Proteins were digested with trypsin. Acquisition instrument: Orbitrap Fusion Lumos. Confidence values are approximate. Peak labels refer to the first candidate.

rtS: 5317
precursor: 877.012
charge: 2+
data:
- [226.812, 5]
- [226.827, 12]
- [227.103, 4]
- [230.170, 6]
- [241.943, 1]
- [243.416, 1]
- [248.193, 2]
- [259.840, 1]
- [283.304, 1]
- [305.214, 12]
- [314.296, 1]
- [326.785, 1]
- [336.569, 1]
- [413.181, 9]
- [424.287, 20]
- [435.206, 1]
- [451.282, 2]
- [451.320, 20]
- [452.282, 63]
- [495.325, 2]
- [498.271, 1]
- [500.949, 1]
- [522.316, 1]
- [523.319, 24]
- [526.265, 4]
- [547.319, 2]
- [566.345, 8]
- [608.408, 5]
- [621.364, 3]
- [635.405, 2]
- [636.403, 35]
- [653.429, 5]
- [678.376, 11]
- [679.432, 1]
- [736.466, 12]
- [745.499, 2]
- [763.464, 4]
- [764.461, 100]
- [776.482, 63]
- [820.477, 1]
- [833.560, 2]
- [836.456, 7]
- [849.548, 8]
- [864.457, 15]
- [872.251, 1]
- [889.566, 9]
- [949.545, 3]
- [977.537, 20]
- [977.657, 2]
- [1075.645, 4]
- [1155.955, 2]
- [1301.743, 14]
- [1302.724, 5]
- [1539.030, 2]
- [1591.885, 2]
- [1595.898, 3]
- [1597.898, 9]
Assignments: 451.32 -> y1 +K(tmtpro) | 566.35 -> y2 +D | 679.43 -> y3 +L | 776.48 -> y4 +P | 889.57 -> y5 +L | 1075.65 -> y6 +W | 1301.74 -> y8 +PE | 452.28 -> b1 +(tmtpro)-F | 678.38 -> b3 +PE | 864.46 -> b4 +W | 977.54 -> b5 +L | 424.29 -> a1 | 836.46 -> a4 | 949.55 -> a5 | 227.10 -> internal PE | 413.18 -> internal PEW | 526.27 -> internal PEWL | 305.21 -> cleaved tag
First choice: (tmtpro)-FPEWLPLDK(tmtpro) 99%
Calculated monoisotopic mass: 1752.0107 Da
Backbone bonds with an ion: 7 of 8
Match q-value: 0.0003
Measured neutral mass: 1752.009 Da